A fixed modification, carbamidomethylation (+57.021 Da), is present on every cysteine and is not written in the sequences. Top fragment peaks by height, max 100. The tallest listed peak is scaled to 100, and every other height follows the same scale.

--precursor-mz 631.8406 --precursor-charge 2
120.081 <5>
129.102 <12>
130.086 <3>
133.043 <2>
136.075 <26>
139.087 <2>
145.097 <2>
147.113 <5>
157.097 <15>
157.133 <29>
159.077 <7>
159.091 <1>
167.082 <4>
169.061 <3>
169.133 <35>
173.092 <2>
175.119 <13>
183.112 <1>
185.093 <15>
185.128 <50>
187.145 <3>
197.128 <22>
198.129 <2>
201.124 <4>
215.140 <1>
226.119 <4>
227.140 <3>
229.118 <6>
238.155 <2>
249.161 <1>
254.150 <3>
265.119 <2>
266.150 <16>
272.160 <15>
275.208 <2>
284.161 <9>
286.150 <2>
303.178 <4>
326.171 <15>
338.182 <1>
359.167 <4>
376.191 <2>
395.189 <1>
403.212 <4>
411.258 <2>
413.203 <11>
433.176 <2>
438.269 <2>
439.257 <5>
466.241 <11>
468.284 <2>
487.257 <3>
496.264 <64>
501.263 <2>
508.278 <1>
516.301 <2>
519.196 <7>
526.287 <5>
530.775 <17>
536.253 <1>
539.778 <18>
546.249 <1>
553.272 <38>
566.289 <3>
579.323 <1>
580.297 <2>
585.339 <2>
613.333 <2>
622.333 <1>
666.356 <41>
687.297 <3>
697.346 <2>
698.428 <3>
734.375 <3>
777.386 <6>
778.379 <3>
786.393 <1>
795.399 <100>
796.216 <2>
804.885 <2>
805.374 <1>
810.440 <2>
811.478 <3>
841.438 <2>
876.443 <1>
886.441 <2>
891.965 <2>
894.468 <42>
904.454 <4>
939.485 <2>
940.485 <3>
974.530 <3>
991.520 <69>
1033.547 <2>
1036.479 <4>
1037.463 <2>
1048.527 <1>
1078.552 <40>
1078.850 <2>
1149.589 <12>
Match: LASPVELSYQR
Estimated confidence: 99%
Alternatives: none close
PTMs: none
Molecular formula: C56H91N15O18
Monoisotopic mass: 1261.6667 Da
Precursor error: -0.0 ppm
Matched intensity: 84%
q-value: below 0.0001
Source protein: Coagulation factor IX (f9b, A0A8P4GRJ5)
Residues: 427-437
Interpreted peaks:
136.075: imm Y
157.097: int(SP-CO)
157.133: a2
159.077: int(AS)
167.082: int(SP-H2O)
169.133: int(PV-CO)
175.119: y1
183.112: int(LS-H2O)
185.093: int(SP)
185.128: b2
197.128: int(PV)
201.124: int(LS)
229.118: int(VE)
254.150: b3-H2O
266.150: int(SPV-H2O)
272.160: b3
284.161: int(SPV)
286.150: y2-NH3
303.178: y2
326.171: int(PVE)
413.203: int(SPVE)
439.257: int(PVEL)
466.241: y3
468.284: b5
487.257: y8-H2O++
496.264: y8++
526.287: int(PVELS)
530.775: y9-H2O++
539.778: y9++
553.272: y4
566.289: y10-H2O++
666.356: y5
777.386: y6-H2O
778.379: y6-NH3
795.399: y6
894.468: y7
991.520: y8
1078.552: y9
1149.589: y10

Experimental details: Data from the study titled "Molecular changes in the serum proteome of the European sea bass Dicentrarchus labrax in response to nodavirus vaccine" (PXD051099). The material is from Dicentrarchus labrax. Proteolysis was carried out with trypsin. Acquisition was done on Orbitrap Exploris 480.